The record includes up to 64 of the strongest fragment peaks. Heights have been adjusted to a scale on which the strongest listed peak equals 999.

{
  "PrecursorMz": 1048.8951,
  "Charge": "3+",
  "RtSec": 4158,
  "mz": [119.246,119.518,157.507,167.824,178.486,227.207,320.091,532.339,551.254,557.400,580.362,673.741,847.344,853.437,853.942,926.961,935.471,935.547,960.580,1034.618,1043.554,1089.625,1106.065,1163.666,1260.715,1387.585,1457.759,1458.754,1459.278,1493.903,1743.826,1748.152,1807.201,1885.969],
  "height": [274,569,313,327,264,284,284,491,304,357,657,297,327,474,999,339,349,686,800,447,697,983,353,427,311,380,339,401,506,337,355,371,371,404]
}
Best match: [+304.2071]-NIPTVNENLENYYLEVNQLEK[+304.2071]
ID confidence: good
PTMs: a TMTpro tag on the N-terminus and a TMTpro tag on K21 | Molecular formula: C128[13C]14H224N30[15N]4O45 | Precursor error: -0.0 ppm | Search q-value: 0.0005 | Source protein: Lumican (LUM, P51884) | Residues: 268-288 | Taxon: Homo sapiens | Order not shown by the fragments: N1-I2, P3-N6, N8-Y13, N17-L19, E20-K21
Explained peaks: b2 at 532.339, y2 at 580.362, y5 at 935.547, c6 at 960.580, y6 at 1034.618, c7 at 1089.625, y7 at 1163.666, z8 at 1260.715, c13 at 1885.969

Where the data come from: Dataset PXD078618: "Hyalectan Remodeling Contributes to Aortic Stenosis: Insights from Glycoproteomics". Organism(s): Homo sapiens. Sample conditions: material: aortic valve leaflet; extract: guanidine HCl extract, glycopeptide enriched (HILIC-Z); multiplexed groups: control valve, noncalcified and calcified regions of diseased valve, pooled reference. Digestion of the proteins employed trypsin. Spectra from Orbitrap Ascend, fragmentation method EThcD.